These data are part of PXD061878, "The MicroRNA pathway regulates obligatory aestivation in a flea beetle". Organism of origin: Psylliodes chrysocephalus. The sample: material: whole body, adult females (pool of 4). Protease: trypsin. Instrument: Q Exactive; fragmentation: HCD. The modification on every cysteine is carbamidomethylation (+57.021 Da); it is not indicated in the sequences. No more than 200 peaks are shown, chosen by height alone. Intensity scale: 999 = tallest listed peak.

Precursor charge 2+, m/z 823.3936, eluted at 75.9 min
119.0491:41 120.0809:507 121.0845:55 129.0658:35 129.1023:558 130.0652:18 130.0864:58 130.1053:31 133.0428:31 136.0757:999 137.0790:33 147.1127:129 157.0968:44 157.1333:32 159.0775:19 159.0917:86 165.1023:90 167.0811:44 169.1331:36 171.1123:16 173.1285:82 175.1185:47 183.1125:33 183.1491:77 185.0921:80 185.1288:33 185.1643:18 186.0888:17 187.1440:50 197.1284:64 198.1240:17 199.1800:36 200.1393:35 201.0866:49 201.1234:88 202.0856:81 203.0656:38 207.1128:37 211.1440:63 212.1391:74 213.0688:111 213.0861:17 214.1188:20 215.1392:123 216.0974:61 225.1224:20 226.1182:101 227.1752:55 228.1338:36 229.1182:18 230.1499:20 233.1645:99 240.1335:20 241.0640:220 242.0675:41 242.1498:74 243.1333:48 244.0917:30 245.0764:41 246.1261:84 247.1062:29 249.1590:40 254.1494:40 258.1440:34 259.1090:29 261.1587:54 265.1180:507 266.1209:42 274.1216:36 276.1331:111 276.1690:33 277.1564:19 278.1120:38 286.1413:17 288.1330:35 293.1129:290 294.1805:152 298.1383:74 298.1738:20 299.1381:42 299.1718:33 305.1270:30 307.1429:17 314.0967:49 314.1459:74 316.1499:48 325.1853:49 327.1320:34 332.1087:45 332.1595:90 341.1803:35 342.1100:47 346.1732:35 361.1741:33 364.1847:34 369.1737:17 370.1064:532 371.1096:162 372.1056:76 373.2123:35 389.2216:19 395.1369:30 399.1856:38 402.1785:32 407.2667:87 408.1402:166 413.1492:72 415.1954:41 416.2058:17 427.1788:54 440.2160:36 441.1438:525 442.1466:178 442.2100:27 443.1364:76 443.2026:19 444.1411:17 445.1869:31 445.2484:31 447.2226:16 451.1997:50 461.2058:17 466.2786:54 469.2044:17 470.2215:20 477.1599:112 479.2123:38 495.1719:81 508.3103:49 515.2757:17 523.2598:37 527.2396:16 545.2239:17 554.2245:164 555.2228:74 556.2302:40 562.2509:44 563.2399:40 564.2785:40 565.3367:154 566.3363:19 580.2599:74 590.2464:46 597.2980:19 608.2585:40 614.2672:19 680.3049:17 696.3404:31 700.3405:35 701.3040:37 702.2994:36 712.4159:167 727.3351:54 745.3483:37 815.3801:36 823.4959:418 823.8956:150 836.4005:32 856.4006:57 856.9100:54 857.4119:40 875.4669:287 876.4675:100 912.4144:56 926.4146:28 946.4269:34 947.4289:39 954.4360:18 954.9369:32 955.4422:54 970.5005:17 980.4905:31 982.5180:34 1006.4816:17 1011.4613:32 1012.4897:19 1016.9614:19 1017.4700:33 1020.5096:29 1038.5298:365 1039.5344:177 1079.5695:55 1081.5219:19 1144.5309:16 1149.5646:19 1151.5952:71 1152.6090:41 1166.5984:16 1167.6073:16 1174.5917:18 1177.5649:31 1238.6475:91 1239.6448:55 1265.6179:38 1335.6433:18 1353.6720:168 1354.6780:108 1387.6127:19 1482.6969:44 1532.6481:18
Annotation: 147.1127 -> y1+ +K | 294.1805 -> y2+ +F | 407.2667 -> y3+ +I | 508.3103 -> y4+ +T | 565.3367 -> y5+ +G | 875.4669 -> y7+ +YF | 1038.5298 -> y8+ +Y | 1238.6475 -> y10+ +SL | 1353.6720 -> y11+ +D | 1482.6969 -> y12+ +E | 293.1129 -> b2+ +YE | 408.1402 -> b3+ +D | 495.1719 -> b4+ +S | 608.2585 -> b5+ +L | 129.1023 -> y1-H2O+ | 130.0864 -> y1-NH3+ | 276.1690 -> y2-H2O+ | 277.1564 -> y2-NH3+ | 1020.5096 -> y8-H2O+ | 477.1599 -> b4-H2O+ | 590.2464 -> b5-H2O+ | 265.1180 -> a2+ | 580.2599 -> a5+ | 159.0775 -> int. GT | 173.1285 -> int. SL-CO | 183.1125 -> int. SL-H2O | 187.1440 -> int. TI-CO | 197.1284 -> int. TI-H2O | 201.1234 -> int. SL | 203.0656 -> int. DS | 215.1392 -> int. TI | 233.1645 -> int. IF-CO | 245.0764 -> int. ED | 261.1587 -> int. IF | 298.1383 -> int. DSL-H2O | 299.1381 -> int. YY-CO | 314.0967 -> int. EDS-H2O | 316.1499 -> int. DSL | 327.1320 -> int. YY | 332.1087 -> int. EDS | 346.1732 -> int. SLY-H2O | 364.1847 -> int. SLY | 440.2160 -> int. LYY | 469.2044 -> int. YFGT | 479.2123 -> int. DSLY | 120.0809 -> Imm-F | 136.0757 -> Imm-Y | 121.0845 -> Imm-F isotope | 130.1053 -> y1-H2O+ isotope | 137.0790 -> Imm-Y isotope | 266.1209 -> a2+ isotope | 566.3363 -> y5+ isotope | 876.4675 -> y7+ isotope | 1039.5344 -> y8+ isotope | 1239.6448 -> y10+ isotope | 1354.6780 -> y11+ isotope
Sequences that fit:
* YEDSLYYFGTIFK: near certain, 99%
PTMs: none; Theoretical neutral mass: 1644.7712 Da; Precursor error: +0.9 ppm; Bond coverage: 11 of 12; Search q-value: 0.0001; Protein: C-type lectin domain-containing protein (PSYICH_LOCUS4337, A0A9P0CH34); Position in protein: 50-62; Organism: Psylliodes chrysocephalus; Residues the ladder does not order: Y7-F8